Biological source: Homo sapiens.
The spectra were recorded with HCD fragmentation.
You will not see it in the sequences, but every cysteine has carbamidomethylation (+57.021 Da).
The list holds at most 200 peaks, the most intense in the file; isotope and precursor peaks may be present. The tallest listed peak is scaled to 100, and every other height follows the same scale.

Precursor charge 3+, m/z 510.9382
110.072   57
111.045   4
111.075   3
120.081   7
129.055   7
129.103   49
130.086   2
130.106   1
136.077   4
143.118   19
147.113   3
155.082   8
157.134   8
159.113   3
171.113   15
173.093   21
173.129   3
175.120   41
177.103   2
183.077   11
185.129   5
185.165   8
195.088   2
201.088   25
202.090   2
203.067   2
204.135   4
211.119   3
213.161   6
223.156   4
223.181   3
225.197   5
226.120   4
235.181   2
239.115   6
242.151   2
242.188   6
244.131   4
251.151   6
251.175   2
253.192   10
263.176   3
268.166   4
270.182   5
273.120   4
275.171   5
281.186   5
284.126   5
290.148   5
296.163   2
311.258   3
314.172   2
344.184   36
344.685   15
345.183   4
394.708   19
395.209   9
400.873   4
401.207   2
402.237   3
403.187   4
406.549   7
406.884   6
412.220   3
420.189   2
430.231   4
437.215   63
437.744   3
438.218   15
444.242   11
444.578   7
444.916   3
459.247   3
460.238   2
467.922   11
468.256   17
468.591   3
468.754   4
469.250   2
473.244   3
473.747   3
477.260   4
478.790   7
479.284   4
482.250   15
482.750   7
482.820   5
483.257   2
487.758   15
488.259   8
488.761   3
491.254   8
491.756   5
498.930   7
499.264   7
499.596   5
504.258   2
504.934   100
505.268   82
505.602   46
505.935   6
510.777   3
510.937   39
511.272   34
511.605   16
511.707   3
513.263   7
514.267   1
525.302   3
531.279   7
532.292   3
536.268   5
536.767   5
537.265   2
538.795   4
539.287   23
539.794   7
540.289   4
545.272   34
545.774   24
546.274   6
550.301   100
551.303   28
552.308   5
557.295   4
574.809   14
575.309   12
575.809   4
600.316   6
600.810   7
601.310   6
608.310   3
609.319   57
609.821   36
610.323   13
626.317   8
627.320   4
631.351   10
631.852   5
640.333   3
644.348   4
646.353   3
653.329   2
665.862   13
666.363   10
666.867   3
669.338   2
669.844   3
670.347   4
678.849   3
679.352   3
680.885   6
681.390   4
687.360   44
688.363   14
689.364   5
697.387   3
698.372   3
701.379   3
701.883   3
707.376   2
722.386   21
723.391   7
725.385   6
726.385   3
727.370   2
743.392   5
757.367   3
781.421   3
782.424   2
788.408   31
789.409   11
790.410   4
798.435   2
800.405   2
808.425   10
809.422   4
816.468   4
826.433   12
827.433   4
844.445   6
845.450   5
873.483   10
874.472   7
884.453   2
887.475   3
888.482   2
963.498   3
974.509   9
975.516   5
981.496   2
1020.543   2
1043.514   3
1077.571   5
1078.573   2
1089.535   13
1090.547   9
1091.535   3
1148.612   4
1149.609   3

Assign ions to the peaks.
175.120 is y1; 290.148 is y2; 437.215 is y3; 550.301 is y4; 687.360 is y5; 344.184 is y5²⁺; 788.408 is y6; 394.708 is y6²⁺; 887.475 is y7; 444.242 is y7²⁺; 974.509 is y8; 487.758 is y8²⁺; 1089.535 is y9; 545.272 is y9²⁺; 609.319 is y10²⁺; 406.549 is y10³⁺; 665.862 is y11²⁺; 701.379 is y12²⁺; 467.922 is y12³⁺; 201.088 is b2; 314.172 is b3; 557.295 is b5; 743.392 is b7; 844.445 is b8; 981.496 is b9; 491.254 is b9²⁺; 678.849 is b12²⁺; 273.120 is y2-NH3; 420.189 is y3-NH3; 532.292 is y4-H2O; 536.268 is y9-H2O²⁺; 600.316 is y10-H2O²⁺; 600.810 is y10-NH3²⁺; 183.077 is b2-H2O; 296.163 is b3-H2O; 539.287 is b5-H2O; 626.317 is b6-H2O; 725.385 is b7-H2O; 826.433 is b8-H2O; 963.498 is b9-H2O; 482.250 is b9-H2O²⁺; 1077.571 is b10-NH3; 538.795 is b10-H2O²⁺; 669.844 is b12-H2O²⁺; 173.093 is a2; 504.934 is parent-H2O³⁺; 510.937 is parent³⁺; 157.134 is int. AI-CO; 185.129 is int. AI; 203.067 is int. DS; 211.119 is int. TH-CO; 223.156 is int. HL-CO; 239.115 is int. TH; 242.188 is int. IK; 244.131 is int. KD; 251.151 is int. HL; 403.187 is int. DSVT; 430.231 is int. KDSV; 110.072 is Imm-H; 120.081 is Imm-F; 111.075 is Imm-H isotope; 202.090 is b2 isotope; 344.685 is y5²⁺ isotope; 395.209 is y6²⁺ isotope; 406.884 is y10³⁺ isotope; 438.218 is y3 isotope; 468.256 is y12³⁺ isotope; 468.591 is y12³⁺ 2nd isotope; 482.750 is b9-H2O²⁺ isotope; 488.259 is y8²⁺ isotope; 488.761 is y8²⁺ 2nd isotope; 491.756 is b9²⁺ isotope; 505.268 is parent-H2O³⁺ isotope; 505.602 is parent-H2O³⁺ 2nd isotope; 505.935 is parent-H2O³⁺ 3rd isotope; 511.272 is parent³⁺ isotope; 511.605 is parent³⁺ 2nd isotope; 536.767 is y9-H2O²⁺ isotope; 537.265 is y9-H2O²⁺ 2nd isotope; 540.289 is b5-H2O isotope; 545.774 is y9²⁺ isotope; 546.274 is y9²⁺ 2nd isotope; 551.303 is y4 isotope; 552.308 is y4 2nd isotope; 601.310 is y10-NH3²⁺ isotope; 609.821 is y10²⁺ isotope; 610.323 is y10²⁺ 2nd isotope; 627.320 is b6-H2O isotope; 666.363 is y11²⁺ isotope; 666.867 is y11²⁺ 2nd isotope; 670.347 is b12-H2O²⁺ isotope; 679.352 is b12²⁺ isotope; 688.363 is y5 isotope; 689.364 is y5 2nd isotope; 701.883 is y12²⁺ isotope; 726.385 is b7-H2O isotope; 789.409 is y6 isotope; 790.410 is y6 2nd isotope; 827.433 is b8-H2O isotope; 845.450 is b8 isotope; 888.482 is y7 isotope; 975.516 is y8 isotope; 1078.573 is b10-NH3 isotope; 1090.547 is y9 isotope

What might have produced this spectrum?
EAIKDSVTHLFDR
ID confidence: 99%